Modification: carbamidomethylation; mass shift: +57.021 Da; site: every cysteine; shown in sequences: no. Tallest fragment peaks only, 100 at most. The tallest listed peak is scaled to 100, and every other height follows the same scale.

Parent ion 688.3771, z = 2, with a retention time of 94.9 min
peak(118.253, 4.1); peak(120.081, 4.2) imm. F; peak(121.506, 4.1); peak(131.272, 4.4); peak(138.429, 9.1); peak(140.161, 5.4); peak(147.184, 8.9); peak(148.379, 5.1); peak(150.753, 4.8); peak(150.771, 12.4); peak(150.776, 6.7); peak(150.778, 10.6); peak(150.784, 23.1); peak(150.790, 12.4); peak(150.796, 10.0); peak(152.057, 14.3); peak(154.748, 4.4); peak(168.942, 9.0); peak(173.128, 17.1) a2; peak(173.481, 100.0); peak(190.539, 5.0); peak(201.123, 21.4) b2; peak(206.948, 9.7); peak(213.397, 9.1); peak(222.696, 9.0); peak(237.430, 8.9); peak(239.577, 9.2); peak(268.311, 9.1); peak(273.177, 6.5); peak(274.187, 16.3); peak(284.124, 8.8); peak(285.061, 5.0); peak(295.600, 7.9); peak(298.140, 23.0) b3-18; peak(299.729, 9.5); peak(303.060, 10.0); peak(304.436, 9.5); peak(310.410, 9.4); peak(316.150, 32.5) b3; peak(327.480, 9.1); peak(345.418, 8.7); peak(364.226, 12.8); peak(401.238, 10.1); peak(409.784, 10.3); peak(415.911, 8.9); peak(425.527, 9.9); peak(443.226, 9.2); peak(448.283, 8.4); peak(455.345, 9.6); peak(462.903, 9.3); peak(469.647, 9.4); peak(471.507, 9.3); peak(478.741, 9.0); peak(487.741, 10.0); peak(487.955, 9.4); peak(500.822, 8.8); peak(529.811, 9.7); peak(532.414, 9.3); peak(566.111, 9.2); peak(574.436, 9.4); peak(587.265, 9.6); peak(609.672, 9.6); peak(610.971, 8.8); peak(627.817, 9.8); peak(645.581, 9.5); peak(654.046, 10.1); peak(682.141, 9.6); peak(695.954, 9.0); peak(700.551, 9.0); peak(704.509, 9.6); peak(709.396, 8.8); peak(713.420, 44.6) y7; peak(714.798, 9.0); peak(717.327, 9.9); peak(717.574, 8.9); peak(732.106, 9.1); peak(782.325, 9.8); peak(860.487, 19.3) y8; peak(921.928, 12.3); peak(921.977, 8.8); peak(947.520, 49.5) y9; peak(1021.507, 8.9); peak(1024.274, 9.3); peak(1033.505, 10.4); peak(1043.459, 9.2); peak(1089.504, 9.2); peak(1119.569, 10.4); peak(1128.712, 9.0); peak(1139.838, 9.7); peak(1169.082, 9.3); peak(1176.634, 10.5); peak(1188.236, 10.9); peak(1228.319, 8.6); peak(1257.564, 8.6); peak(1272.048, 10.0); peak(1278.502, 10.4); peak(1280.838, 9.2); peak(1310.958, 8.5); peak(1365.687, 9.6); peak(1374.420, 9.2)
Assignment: VTDISFPADVALK [fairly high]
PTMs: none; Elemental formula: C63H102N14O20; Theoretical neutral mass: 1374.7395 Da; Intensity explained: 18%; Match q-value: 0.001; Taxon: Chlamydomonas reinhardtii; Observed mass: 1374.740 Da; Cleavage: one end was not made by the enzyme

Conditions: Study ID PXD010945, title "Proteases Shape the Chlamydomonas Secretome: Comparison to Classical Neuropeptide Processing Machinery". Sample: Chlamydomonas reinhardtii. The digestion used trypsin. Spectra were recorded on Orbitrap Fusion using HCD fragmentation.